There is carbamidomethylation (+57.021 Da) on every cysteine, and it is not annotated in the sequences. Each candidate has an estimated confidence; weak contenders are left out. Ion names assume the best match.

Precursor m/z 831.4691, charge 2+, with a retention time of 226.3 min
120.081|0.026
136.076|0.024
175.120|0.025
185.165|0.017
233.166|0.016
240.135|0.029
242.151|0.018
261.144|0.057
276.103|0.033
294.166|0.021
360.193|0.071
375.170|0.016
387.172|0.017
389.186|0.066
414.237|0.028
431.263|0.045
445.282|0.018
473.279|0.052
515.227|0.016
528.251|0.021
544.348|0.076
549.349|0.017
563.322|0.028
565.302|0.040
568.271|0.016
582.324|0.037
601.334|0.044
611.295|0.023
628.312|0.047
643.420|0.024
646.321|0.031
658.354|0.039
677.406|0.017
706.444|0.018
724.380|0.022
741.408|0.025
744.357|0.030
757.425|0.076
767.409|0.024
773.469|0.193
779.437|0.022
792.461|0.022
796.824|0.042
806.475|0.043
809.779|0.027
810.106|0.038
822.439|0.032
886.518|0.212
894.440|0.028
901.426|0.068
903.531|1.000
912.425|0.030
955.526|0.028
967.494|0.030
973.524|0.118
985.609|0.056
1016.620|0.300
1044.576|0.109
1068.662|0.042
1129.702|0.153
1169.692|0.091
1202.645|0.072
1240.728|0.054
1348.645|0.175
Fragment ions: {"y4": 431.263, "y5": 544.348, "y6": 643.420, "y7": 806.475, "y8": 903.531, "y9": 1016.620, "y10": 1129.702, "b6": 646.321, "y4-NH3": 414.237, "y8-NH3": 886.518, "y11-NH3": 1240.728, "b3-H2O": 240.135, "b4-H2O": 387.172, "b5-H2O": 515.227, "b6-CH4SO": 582.324, "b6-H2O": 628.312, "b7-H2O": 741.408, "b8-CH4SO": 792.461, "b9-CH4SO": 955.526, "int QL": 242.151, "int M(ox)Q": 276.103, "int PYV": 360.193, "int VM(ox)Q": 375.170, "int M(ox)QL": 389.186, "int IPYV": 473.279, "int PYVIQ": 601.334, "int PYVIQG": 658.354, "immonium Y": 136.076}
Best candidate: GTVM(ox)QLIPYVIQGVK
How sure: 99%
Backbone bonds with an ion: 7 of 14 | Protein match: Inosine-5'-monophosphate dehydrogenase (Q4VRV8) | Position in protein: 487-501 | Taxon: Toxoplasma gondii | Residues whose order the peaks leave open: G1-Q5, Q12-K15

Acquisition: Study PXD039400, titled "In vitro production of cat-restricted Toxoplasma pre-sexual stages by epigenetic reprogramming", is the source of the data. Species in the dataset: Homo sapiens and Toxoplasma gondii RH. The sample: strain: RH AP2XII-1 mAID / AP2XI-2 mAID; material: infected human foreskin fibroblast cells; genotype: AP2XII-1 and AP2XI-2 conditional double knockdown (auxin-inducible degron); treatment: indole-3-acetic acid (AP2 depletion); time: 48 h; medium: DMEM with 10% fetal bovine serum. Digestion was done with trypsin. Note that the instrument was Q Exactive HF.